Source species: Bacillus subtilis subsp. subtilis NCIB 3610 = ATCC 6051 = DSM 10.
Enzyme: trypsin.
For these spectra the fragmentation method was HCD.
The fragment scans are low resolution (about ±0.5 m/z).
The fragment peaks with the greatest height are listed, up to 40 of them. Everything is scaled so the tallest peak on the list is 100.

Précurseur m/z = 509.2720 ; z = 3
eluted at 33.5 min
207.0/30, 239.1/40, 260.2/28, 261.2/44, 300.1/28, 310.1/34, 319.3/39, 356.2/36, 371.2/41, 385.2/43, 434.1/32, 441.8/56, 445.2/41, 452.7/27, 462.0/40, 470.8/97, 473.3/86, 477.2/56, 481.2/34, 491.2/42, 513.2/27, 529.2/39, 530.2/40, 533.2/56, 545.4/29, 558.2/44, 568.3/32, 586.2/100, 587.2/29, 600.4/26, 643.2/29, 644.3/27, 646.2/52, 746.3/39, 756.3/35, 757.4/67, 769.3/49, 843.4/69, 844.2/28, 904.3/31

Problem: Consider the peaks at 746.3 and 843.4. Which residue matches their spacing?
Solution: The peaks are 97.1 apart, matching proline (P) with residue mass 97.1.

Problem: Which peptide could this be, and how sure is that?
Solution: HTAYLPPSDVNALK 0.99

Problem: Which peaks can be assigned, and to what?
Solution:
260.2,y2 +LK
445.2,y4 +NA
746.3,y7 +SDV
843.4,y8 +P
470.8,y9++ +P
239.1,b2 +HT
310.1,b3 +A
586.2,b5 +YL
434.1,b8++ +PPS
587.2,b5 13C
844.2,y8 13C